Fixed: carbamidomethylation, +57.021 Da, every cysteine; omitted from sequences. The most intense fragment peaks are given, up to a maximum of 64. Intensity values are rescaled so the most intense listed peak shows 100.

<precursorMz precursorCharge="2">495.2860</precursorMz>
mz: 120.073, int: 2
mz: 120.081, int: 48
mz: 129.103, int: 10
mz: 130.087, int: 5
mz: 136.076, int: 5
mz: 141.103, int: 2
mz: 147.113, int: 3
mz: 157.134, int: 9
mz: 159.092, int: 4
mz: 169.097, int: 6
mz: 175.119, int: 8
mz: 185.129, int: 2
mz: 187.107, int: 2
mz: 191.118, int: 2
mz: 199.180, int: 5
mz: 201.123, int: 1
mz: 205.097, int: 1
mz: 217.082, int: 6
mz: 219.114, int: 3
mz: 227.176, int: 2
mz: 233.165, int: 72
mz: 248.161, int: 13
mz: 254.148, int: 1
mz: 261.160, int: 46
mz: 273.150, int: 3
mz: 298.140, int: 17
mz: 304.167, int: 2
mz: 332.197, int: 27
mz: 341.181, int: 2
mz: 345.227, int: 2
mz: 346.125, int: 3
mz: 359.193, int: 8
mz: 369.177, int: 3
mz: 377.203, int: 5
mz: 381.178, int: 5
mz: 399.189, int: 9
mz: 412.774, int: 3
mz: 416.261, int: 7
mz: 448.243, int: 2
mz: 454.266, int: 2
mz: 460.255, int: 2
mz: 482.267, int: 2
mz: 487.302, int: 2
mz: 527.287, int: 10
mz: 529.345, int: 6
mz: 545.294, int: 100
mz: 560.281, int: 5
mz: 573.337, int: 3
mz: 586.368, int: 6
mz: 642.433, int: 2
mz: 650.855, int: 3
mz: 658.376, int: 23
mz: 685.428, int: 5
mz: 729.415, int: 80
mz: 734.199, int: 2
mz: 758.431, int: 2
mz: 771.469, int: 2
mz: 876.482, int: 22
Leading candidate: LFALPAETK
Conf.: 99%
Error: -1.9 ppm
Share of listed intensity explained: 83%
Bond coverage: 8 of 8
Precursor neutral mass: 988.557 Da
Stretches of unproven order: none
Interpreted peaks: 120.081 = imm F, 129.103 = y1-H2O, 130.087 = y1-NH3, 141.103 = int. PA-CO, 147.113 = y1, 157.134 = int. AL-CO, 169.097 = int. PA, 185.129 = int. AL, 191.118 = int. FA-CO, 219.114 = int. FA, 233.165 = a2, 248.161 = y2, 261.160 = b2, 273.150 = y5 2+, 298.140 = int. PAE, 332.197 = b3, 359.193 = y3-H2O, 377.203 = y3, 399.189 = int. PAET, 448.243 = y4, 527.287 = y5-H2O, 545.294 = y5, 658.376 = y6, 729.415 = y7, 876.482 = y8

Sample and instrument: Enzyme: trypsin. Acquisition details: instrument Q Exactive, fragmentation HCD.